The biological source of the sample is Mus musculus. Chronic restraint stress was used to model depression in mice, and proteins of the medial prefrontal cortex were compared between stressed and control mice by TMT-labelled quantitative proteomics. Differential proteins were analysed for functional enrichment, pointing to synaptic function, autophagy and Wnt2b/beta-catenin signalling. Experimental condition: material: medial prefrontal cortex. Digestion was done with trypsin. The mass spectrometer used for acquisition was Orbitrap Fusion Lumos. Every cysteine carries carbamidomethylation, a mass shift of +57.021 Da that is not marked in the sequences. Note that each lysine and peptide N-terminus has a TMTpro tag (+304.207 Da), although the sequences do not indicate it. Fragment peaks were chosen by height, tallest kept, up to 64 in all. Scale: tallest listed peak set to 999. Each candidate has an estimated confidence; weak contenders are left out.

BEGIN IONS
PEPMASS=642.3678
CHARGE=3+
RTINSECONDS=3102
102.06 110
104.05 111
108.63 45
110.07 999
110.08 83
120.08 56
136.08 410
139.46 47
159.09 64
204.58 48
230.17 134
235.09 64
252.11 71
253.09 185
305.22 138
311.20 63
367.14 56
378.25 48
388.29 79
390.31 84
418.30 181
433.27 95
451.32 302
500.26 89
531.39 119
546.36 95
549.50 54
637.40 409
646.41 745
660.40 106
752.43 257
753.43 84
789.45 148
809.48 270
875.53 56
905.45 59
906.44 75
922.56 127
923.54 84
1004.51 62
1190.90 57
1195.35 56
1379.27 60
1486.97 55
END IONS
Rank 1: LLDYLNHDWK
Confidence: 0.99
PTMs: only the fixed ones
Elemental formula: C78[13C]14H139N17[15N]4O23
Precursor error: +5.8 ppm
Bond coverage: 8 of 9
From protein: Intermembrane lipid transfer protein VPS13A (Vps13a, Q5H8C4)
Matched peaks: 451.32 y1, 637.40 y2, 752.43 y3, 418.30 b1, 531.39 b2, 646.41 b3, 809.48 b4, 922.56 b5, 390.31 a1, 252.11 internal NH, 253.09 internal HD, 367.14 internal NHD, 110.07 H immonium, 136.08 Y immonium, 159.09 W immonium, 305.22 tag ion
Further peaks fit a co-eluting peptide: AGLNEMVEYITHSR, charge 3, m/z 642.01; its peaks: 433.27 b2, 500.26 y4, 546.36 b3, 660.40 b4, 789.45 b5, 905.45 y7